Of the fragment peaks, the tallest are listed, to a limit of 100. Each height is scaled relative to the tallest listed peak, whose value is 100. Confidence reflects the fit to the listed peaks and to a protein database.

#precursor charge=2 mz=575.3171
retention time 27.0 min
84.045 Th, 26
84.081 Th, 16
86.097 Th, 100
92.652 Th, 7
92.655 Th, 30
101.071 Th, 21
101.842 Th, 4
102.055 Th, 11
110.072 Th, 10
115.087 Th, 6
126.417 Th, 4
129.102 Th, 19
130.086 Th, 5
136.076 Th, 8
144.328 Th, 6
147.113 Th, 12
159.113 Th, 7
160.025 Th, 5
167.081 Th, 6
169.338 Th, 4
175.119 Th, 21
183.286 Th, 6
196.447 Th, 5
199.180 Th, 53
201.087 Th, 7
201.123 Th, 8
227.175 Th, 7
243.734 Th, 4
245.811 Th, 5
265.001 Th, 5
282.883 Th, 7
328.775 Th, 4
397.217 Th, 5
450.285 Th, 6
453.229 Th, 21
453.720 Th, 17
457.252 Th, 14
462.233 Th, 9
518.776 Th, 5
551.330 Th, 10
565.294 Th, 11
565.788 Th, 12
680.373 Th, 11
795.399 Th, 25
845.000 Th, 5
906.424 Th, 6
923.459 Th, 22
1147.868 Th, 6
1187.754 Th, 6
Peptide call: LIQDETFKR
Confidence in the match: 99%
Other possibilities: -
Precursor mass error: +0.6 ppm
Backbone bonds with an ion: 7 of 8
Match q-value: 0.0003
Protein match: Envoplakin-like (LOC115575925, A0A671TZM8)
Observed mass: 1148.620 Da
Fragment ions: 86.097 -> L/I immonium, 199.180 -> a_2, 84.045 -> E-18 immonium, 795.399 -> y_6, 923.459 -> y_7, 175.119 -> y_1, 101.071 -> Q immonium, 453.720 -> y_7-17^2, 84.081 -> K-17 immonium, 102.055 -> E immonium, 680.373 -> y_5, 551.330 -> y_4, 462.233 -> y_7^2, 227.175 -> b_2, 906.424 -> y_7-17, 450.285 -> y_3, 518.776 -> y_8^2

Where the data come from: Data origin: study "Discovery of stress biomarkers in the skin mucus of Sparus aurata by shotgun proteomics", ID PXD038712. The sample was obtained from Sparus aurata. Experimental condition: material: skin mucus; treatment: hypoxia. The sample was digested using trypsin. The measurements were made on Q Exactive.